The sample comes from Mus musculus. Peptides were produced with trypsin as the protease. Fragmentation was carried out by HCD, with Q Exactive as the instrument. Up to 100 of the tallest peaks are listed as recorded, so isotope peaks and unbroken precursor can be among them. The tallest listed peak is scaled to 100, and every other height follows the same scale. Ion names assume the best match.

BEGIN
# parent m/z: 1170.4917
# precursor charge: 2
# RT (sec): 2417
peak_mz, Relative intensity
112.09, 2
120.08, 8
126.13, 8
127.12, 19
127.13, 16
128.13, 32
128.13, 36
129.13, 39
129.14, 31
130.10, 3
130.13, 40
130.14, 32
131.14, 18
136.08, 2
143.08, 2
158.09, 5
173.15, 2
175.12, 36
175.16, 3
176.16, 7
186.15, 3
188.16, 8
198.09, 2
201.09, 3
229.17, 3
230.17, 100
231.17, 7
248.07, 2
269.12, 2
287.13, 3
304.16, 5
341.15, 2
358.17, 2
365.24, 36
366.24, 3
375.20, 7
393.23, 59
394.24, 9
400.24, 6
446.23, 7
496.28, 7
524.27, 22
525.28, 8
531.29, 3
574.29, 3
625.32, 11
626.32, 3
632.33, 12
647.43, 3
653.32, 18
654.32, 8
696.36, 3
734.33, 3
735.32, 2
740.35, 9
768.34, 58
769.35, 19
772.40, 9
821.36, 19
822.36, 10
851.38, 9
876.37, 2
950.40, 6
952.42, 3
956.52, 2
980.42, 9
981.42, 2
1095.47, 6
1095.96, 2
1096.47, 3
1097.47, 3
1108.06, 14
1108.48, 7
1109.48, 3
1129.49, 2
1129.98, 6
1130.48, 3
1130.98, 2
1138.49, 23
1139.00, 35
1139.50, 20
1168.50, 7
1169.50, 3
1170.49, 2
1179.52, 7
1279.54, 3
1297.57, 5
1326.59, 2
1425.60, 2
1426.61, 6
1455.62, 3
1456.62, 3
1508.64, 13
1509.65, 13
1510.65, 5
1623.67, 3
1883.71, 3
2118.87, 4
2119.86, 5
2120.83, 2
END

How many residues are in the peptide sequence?
Its length is 17 residues.

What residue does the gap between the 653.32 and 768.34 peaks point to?
Gap: 115.02 | Match: aspartate (D) | Residue mass: 115.03

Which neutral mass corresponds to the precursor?
Multiplying (m/z − 1.00728) by 2 gives a neutral mass of 2338.969 Da.

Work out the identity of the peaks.
175.12 = y1, 304.16 = y2, 375.20 = y3, 446.23 = y4, 574.29 = y5, 734.33 = y6, 821.36 = y7, 950.40 = y8, 1097.47 = y9, 1168.50 = y10, 1425.60 = y12, 393.23 = b1, 524.27 = b2, 653.32 = b3, 768.34 = b4, 158.09 = y1-17, 287.13 = y2-17, 358.17 = y3-17, 1279.54 = y11-17, 1508.64 = y13-64, 1623.67 = y14-64, 851.38 = b5-64, 980.42 = b6-64, 1108.48 = b7-64, 1179.52 = b8-64, 1326.59 = b9-64, 1455.62 = b10-64, 365.24 = a1, 496.28 = a2, 625.32 = a3, 740.35 = a4, 1138.49 = p-64^2+, 1170.49 = p^2+, 143.08 = internal AA, 201.09 = internal AE, 248.07 = internal SC[+57.0215], 112.09 = immonium R-17, 120.08 = immonium F, 136.08 = immonium Y, 230.17 = intact tag, 126.13 = reporter, 127.12 = reporter, 127.13 = reporter, 128.13 = reporter, 128.13 = reporter, 129.13 = reporter, 129.14 = reporter, 130.13 = reporter, 130.14 = reporter, 131.14 = reporter, 231.17 = intact tag isotope, 366.24 = a1 isotope, 394.24 = b1 isotope, 525.28 = b2 isotope, 626.32 = a3 isotope, 654.32 = b3 isotope, 735.32 = y6 isotope, 769.35 = b4 isotope, 822.36 = y7 isotope, 981.42 = b6-64 isotope, 1109.48 = b7-64 isotope, 1139.00 = p-64^2+ isotope, 1139.50 = p-64^2+ 2nd isotope, 1169.50 = y10 isotope, 1456.62 = b10-64 isotope, 1509.65 = y13-64 isotope, 1510.65 = y13-64 2nd isotope

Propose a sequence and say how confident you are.
[+229.1629]-YMEDM[+15.9949]EQAFESC[+57.0215]QAAER
Posterior probability: 99%
Lower-ranked matches: none found

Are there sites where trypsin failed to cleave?
None.

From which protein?
Protein kinase C and casein kinase II substrate protein 3 (Pacsin3, Q99JB8), residues 220 to 236.

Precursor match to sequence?
With a calculated m/z of 1170.4926, the error comes to -0.8 ppm.